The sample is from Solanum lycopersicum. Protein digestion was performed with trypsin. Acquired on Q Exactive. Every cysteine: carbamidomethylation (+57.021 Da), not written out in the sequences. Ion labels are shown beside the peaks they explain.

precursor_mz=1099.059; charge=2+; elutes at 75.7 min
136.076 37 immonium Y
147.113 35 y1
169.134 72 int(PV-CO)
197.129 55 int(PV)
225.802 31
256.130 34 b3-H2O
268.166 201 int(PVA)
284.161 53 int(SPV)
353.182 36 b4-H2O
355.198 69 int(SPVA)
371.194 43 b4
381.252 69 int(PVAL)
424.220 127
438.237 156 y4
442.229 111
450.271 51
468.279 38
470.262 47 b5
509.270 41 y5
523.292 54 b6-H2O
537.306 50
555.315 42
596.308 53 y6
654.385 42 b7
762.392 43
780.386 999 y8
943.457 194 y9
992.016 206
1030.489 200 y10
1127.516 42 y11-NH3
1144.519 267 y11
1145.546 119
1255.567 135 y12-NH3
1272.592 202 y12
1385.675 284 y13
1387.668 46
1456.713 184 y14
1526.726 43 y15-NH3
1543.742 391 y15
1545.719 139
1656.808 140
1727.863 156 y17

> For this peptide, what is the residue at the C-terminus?
K, lysine.

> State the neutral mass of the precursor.
2196.103 Da, i.e. (m/z − 1.00728) × 2.

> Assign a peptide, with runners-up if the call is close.
1. VSSPVALSALQNSYPSSAGSFK (99%)

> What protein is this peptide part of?
glucan endo-1,3-beta-D-glucosidase (LOC101265618, A0A3Q7J5D6), residues 152 to 173.

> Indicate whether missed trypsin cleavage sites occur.
None were missed.

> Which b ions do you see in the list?
b4, b5 and b7.

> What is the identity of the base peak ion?
m/z 780.386 = y8; the last 8 residues (PSSAGSFK), charge 1+.